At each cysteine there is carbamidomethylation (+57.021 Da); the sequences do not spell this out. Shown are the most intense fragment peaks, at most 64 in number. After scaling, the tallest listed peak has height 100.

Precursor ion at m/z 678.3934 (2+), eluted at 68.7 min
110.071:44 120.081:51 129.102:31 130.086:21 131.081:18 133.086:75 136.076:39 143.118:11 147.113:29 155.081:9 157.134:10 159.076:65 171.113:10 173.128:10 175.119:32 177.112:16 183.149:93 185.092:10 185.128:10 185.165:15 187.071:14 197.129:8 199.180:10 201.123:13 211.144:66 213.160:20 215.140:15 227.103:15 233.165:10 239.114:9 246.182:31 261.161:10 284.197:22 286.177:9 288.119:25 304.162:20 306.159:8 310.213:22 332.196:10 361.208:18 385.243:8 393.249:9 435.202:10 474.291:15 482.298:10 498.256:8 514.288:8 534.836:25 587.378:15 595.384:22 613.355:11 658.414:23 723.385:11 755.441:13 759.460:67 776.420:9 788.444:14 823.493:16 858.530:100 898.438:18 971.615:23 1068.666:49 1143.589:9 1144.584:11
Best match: TGEPIVTALIDVK
ID confidence: almost certain, 99%
Close rivals: none in contention
Elemental formula: C61H106N14O20
Intensity explained: 43%
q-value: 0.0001
Observed mass: 1354.772 Da
Stretches of unproven order: T1-G2
Interpreted peaks: y1-H2O (129.102) | y1-NH3 (130.086) | a2 (131.081) | y1 (147.113) | b2 (159.076) | y2 (246.182) | int. TAL (286.177) | b3 (288.119) | int. PIV (310.213) | y3 (361.208) | int. IVTA (385.243) | y4 (474.291) | int. PIVTA (482.298) | b5 (498.256) | y10++ (534.836) | y5 (587.378) | int. PIVTAL (595.384) | y6 (658.414) | y7 (759.460) | y8 (858.530) | y9 (971.615) | y10 (1068.666)

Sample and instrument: Protease for the digest: trypsin. Instrument = Orbitrap Exploris 480; fragmentation = HCD.